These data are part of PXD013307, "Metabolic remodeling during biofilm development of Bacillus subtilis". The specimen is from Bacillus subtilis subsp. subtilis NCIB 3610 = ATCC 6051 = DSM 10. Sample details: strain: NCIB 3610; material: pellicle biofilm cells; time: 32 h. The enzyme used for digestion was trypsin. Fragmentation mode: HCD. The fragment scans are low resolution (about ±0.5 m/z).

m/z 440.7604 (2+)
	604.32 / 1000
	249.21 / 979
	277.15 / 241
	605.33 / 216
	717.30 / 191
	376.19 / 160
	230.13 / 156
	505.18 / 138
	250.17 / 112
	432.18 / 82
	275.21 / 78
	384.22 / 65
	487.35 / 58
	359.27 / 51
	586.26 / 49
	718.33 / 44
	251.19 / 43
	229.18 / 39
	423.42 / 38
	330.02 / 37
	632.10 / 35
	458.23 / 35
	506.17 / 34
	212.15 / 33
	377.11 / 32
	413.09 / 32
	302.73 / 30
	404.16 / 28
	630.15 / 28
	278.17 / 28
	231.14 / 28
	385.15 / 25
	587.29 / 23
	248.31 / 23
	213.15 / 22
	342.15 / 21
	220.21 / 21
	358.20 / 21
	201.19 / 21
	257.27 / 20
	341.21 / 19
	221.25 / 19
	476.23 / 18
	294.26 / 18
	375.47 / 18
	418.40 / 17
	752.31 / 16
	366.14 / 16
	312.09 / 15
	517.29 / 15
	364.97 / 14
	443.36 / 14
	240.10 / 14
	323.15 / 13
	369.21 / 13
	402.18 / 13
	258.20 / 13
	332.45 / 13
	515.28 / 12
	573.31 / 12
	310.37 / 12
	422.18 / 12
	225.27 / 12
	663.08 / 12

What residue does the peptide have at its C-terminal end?
That is lysine (K).

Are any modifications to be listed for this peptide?
No modification to report.

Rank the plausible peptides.
YIVETKK (0.98)

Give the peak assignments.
{"249.21": "a2", "275.21": "y2", "277.15": "b2", "302.73": "y5++", "376.19": "b3 or y3", "505.18": "b4 or y4", "586.26": "y5-H2O", "604.32": "y5", "605.33": "y5 13C", "717.30": "y6 or b6-NH3"}

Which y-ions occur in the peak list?
y2 and y5.

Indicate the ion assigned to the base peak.
m/z 604.32 = y5; the last 5 residues (VETKK), charge 1+.

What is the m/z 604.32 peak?
m/z 604.32 is identified as y5, representing the last 5 residues (VETKK), charge 1+.

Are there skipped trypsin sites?
1 in total, after K6.